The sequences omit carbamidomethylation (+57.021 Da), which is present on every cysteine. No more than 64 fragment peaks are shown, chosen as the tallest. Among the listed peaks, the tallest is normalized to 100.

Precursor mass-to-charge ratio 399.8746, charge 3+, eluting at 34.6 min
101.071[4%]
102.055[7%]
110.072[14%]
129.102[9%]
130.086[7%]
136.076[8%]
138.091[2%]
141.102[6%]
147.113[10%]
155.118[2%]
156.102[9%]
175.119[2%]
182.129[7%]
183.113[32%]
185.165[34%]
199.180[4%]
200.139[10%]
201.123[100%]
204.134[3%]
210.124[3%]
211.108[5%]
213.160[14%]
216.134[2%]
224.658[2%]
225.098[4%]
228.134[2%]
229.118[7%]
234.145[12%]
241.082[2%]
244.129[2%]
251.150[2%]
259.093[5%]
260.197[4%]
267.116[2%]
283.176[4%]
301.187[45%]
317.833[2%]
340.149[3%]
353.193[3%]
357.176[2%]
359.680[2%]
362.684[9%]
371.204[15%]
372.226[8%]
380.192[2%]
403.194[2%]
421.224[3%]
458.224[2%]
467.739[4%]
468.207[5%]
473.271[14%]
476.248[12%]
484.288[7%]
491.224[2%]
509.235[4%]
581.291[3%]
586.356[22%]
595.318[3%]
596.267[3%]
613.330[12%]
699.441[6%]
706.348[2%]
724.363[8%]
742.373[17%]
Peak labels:
Imm-Q: 101.071
Imm-E: 102.055
Imm-H: 110.072
y1-H2O: 129.102
y1-NH3: 130.086
y1: 147.113
int(QV-CO): 200.139
a2: 201.123
b2-H2O: 211.108
y2-H2O: 216.134
int(HS): 225.098
int(QV): 228.134
b2: 229.118
y2: 234.145
int(EE-H2O): 241.082
int(LH): 251.150
int(EE): 259.093
b3-NH3: 340.149
y3-H2O: 353.193
b3: 357.176
y6-H2O^2+: 362.684
y3: 371.204
int(ELH): 380.192
y7^2+: 421.224
y8-H2O^2+: 476.248
y4: 484.288
int(EELH): 509.235
y5-H2O: 595.318
y5: 613.330
y6-H2O: 724.363
y6: 742.373
Sequence: DIQVEELHSK [99%]
Share of listed intensity explained: 53% | Cleavages seen: 8 of 9 | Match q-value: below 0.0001 | Neutral mass: 1196.602 Da
Likely co-fragmented peptide: VIITAPGK, charge 2, m/z 399.76; its peaks: y2 204.134, b2 213.160, y3 301.187, y4 372.226, y5 473.271, y6 586.356, y7 699.441

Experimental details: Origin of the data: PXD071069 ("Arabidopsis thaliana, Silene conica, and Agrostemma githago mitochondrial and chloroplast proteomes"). Sample conditions: organism: Arabidopsis thaliana; strain: Col-0; material: purified chloroplasts from rosette leaves; time: about 9 weeks after sowing; medium: potting mix, short day (10 h light); extract: PreOmics iST lysis, S-trap tryptic digest. Protein digestion was performed with trypsin. Data were collected with HCD fragmentation on Q Exactive HF.